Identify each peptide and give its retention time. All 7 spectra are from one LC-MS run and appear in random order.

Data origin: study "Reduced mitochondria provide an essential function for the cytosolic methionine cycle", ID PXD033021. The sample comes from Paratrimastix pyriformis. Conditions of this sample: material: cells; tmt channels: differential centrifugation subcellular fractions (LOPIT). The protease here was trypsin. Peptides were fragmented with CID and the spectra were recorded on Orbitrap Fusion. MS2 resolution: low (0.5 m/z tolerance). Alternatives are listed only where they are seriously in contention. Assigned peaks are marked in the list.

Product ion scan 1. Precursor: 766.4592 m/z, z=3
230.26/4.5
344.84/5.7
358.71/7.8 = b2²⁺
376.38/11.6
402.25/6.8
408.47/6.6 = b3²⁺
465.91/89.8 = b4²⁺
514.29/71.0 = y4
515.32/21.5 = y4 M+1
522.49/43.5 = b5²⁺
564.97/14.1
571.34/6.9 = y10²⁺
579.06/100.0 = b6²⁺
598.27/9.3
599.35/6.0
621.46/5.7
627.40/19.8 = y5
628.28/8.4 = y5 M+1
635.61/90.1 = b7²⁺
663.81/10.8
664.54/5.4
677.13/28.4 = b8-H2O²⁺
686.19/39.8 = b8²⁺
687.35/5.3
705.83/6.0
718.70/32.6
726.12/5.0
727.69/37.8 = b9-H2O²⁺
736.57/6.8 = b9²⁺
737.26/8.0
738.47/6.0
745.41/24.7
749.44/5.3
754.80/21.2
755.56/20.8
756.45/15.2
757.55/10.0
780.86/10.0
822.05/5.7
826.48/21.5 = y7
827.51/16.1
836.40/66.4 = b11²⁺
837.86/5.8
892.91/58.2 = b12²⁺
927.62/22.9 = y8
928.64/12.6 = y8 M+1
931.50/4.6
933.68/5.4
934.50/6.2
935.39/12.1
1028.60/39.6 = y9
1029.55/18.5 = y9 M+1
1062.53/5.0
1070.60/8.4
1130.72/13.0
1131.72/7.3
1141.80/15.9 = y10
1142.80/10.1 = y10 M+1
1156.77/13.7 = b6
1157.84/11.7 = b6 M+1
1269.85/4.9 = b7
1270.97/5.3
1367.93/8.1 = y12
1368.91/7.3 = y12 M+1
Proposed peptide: (+229.16)-K(+229.16)EVDIIITTAQIPNQR
Estimated probability: 99%
Recorded at 107.1 min

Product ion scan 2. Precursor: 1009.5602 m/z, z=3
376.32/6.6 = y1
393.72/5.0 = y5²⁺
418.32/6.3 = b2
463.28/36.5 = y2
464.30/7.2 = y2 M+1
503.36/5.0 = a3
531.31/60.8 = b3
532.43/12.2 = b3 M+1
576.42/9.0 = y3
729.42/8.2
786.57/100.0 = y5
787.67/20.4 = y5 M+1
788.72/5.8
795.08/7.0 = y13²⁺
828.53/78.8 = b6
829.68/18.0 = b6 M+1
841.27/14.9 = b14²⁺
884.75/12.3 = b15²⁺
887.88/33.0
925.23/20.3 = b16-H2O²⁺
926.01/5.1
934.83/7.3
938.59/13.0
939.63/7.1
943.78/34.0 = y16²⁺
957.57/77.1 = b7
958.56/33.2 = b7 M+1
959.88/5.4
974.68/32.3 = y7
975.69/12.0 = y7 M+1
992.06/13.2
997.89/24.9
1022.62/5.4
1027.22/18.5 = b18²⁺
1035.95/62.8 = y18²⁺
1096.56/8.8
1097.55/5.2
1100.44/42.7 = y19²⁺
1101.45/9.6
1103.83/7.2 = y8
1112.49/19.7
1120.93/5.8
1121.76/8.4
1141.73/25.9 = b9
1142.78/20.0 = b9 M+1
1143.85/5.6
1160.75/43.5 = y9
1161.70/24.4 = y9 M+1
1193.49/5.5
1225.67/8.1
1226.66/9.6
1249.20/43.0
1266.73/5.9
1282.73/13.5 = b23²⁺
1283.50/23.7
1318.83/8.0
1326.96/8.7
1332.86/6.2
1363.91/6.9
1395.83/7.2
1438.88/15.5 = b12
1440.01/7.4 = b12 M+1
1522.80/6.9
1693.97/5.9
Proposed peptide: (+229.16)-STIPTVEPSPSINQSVGESTPLISK(+229.16)
Estimated probability: 99%
Recorded at 122.7 min

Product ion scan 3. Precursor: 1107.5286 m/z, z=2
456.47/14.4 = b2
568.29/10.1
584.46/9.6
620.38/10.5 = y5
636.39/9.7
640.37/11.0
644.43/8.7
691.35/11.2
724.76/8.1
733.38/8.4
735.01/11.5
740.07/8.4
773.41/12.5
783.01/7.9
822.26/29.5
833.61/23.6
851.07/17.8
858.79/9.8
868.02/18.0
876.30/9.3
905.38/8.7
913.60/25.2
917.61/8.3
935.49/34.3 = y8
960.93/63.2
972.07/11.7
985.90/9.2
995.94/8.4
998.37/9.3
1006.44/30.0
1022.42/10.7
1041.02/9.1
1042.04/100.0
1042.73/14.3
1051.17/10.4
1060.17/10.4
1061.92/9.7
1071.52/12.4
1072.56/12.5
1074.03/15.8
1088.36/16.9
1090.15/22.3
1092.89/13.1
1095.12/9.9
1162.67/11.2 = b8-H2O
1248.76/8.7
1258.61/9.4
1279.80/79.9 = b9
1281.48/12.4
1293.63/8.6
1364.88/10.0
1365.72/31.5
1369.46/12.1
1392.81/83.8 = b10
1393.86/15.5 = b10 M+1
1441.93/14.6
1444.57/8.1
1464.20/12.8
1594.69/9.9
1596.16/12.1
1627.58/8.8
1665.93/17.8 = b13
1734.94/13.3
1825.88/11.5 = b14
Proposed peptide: (+229.16)-LIYSDDEDVLSDAC(+57.02)WAL
Estimated probability: 99%
Recorded at 182.2 min

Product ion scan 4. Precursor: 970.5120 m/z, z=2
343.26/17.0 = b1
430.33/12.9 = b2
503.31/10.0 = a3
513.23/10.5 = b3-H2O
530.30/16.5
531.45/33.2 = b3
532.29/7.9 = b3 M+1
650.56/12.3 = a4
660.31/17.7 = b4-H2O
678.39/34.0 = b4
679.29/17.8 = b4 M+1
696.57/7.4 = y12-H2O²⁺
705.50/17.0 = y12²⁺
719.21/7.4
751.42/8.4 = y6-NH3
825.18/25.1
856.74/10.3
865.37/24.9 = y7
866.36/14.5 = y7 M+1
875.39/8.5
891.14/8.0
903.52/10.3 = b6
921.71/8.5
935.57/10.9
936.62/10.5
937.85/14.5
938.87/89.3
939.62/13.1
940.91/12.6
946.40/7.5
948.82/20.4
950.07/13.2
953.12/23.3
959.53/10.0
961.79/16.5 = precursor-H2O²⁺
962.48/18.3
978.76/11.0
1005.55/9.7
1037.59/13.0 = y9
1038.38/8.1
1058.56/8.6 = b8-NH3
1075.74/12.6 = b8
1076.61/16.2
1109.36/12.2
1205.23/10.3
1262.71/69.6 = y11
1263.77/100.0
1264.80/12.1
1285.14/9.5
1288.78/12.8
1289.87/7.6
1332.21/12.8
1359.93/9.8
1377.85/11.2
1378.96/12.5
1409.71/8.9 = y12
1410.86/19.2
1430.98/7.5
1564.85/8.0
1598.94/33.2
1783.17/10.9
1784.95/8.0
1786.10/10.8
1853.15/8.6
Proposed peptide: (+229.16)-LSTFPQTAPYVEMAR
Estimated probability: 99%
Recorded at 117.0 min

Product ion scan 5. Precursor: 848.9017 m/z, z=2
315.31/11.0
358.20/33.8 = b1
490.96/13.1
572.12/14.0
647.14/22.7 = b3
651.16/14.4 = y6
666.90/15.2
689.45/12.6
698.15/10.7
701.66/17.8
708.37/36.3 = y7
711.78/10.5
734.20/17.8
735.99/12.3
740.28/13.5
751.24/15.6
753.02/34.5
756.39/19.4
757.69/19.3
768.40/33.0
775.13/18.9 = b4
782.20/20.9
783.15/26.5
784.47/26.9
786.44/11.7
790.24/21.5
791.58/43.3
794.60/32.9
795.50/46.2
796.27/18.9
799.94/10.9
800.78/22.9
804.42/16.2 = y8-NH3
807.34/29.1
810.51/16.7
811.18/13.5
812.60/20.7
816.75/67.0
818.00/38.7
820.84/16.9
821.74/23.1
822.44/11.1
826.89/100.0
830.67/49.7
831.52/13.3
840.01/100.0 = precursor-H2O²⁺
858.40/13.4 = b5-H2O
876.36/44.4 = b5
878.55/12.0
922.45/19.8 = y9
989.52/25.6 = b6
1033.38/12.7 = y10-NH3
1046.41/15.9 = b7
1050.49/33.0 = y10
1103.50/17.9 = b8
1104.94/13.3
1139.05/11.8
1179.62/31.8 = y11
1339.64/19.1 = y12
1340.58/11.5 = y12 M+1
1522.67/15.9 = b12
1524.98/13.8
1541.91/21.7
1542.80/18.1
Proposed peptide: (+229.16)-QC(+57.02)EQTIGGTGC(+57.02)TR
Estimated probability: 99%
Recorded at 42.4 min

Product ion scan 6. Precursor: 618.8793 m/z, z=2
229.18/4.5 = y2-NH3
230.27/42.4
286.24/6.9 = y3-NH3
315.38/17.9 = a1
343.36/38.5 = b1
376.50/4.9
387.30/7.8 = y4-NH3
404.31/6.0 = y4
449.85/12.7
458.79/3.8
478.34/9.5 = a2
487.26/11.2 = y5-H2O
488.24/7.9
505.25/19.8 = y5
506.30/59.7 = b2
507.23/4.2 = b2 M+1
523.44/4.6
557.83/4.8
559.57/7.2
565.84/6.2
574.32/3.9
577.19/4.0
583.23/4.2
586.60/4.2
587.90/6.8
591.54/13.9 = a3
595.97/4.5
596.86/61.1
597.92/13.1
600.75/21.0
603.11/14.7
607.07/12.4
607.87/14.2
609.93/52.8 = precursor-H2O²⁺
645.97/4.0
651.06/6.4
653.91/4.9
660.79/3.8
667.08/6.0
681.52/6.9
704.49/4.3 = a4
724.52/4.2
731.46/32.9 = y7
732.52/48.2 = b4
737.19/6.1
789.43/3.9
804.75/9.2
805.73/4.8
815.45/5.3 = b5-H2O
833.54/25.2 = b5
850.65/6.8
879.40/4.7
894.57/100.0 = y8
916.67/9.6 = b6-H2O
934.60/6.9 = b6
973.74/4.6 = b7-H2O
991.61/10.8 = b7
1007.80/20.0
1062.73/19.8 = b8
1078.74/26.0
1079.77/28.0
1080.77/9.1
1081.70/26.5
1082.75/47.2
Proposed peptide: (+229.16)-LYLITTGAR
Estimated probability: 99%
Recorded at 101.4 min

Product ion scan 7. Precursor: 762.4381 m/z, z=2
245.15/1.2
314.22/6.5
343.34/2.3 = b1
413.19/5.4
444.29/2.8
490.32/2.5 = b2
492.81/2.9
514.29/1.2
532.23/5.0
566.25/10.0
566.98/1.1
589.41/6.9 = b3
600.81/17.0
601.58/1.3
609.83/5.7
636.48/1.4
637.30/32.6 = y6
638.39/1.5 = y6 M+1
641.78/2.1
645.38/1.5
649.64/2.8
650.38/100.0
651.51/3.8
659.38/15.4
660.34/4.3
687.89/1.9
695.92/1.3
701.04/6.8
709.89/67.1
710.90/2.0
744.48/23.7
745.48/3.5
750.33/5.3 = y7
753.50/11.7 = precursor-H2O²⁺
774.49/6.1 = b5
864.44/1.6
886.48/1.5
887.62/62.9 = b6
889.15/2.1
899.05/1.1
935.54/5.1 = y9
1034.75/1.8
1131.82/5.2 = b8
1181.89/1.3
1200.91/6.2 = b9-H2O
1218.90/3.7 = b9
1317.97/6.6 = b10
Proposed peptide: (+229.16)-LFVANLPFSVTS
Estimated probability: 99%
Recorded at 175.8 min